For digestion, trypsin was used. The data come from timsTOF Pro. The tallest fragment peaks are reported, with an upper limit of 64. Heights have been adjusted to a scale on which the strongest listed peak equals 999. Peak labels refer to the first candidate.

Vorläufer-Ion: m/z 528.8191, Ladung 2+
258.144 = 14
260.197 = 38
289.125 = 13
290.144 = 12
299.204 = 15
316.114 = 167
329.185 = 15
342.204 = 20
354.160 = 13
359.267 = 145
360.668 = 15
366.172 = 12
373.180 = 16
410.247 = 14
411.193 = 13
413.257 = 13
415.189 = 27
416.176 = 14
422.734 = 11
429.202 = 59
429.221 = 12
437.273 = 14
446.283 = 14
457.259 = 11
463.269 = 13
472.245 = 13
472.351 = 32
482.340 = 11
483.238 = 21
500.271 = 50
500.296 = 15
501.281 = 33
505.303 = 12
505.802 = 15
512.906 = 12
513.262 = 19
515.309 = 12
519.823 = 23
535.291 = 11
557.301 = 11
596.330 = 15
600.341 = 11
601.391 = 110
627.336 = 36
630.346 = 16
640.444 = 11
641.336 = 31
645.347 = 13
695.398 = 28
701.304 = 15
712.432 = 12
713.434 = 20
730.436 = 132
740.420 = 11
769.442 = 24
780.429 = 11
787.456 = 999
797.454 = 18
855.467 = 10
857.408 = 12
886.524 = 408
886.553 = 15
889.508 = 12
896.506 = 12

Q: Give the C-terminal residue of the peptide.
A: The residue is lysine (K).

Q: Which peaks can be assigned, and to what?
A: 260.197 is y2, 316.114 is int(GEE), 342.204 is int(EIV), 359.267 is y3, 429.202 is int(GEEI), 472.351 is y4, 519.823 is precursor-H2O 2+, 601.391 is y5, 712.432 is y6-H2O, 730.436 is y6, 769.442 is y7-H2O, 787.456 is y7, 886.524 is y8

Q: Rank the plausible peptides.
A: GLVGEEIVIK
P(correct): 99%

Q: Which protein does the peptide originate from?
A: Peptidase, M20/M25/M40 family (BruAb1_0118, Q57FQ0), residues 211 to 220.

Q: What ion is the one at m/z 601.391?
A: The m/z 601.391 peak is y5, meaning the last 5 residues (EIVIK), charge 1+.